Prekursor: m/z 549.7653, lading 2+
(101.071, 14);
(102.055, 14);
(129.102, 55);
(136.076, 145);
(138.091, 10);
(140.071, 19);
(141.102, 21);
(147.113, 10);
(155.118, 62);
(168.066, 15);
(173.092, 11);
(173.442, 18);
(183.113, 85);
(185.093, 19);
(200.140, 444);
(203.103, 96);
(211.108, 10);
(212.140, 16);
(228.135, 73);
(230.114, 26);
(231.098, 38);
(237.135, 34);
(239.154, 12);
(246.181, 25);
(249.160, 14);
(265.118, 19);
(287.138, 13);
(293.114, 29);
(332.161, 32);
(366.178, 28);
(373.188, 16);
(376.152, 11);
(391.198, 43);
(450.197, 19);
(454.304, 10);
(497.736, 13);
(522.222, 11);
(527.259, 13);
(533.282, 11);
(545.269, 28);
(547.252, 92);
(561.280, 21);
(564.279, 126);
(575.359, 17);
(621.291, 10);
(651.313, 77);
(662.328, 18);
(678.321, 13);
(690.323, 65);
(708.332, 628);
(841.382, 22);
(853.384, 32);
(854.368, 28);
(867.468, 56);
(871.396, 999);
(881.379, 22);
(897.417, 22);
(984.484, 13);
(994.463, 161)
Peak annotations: 564.28 y4+, 651.31 y5+, 708.33 y6+, 871.40 y7+, 984.48 y8+, 228.14 b2+, 391.20 b3+, 293.11 y2-H2O+, 450.20 y3-NH3+, 547.25 y4-NH3+, 690.32 y6-H2O+, 853.38 y7-H2O+, 854.37 y7-NH3+, 211.11 b2-NH3+, 373.19 b3-H2O+, 200.14 a2+, 185.09 internal SP, 102.06 immonium E, 136.08 immonium Y
Proposed sequence: NLYGSPREY, 99%
Modified residues: none; Monoisotopic mass: 1097.5142 Da; Precursor mass error: +1.7 ppm; Matched intensity: 72%; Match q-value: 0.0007; Protein match: Myoferlin (MYOF, Q9NZM1); Species: Homo sapiens; Precursor neutral mass: 1097.516 Da; Residues the ladder does not order: P6-Y9

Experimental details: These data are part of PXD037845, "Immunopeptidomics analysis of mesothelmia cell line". This sample is of Homo sapiens origin. Protease: none. Tandem mass spectra were obtained on Orbitrap Fusion.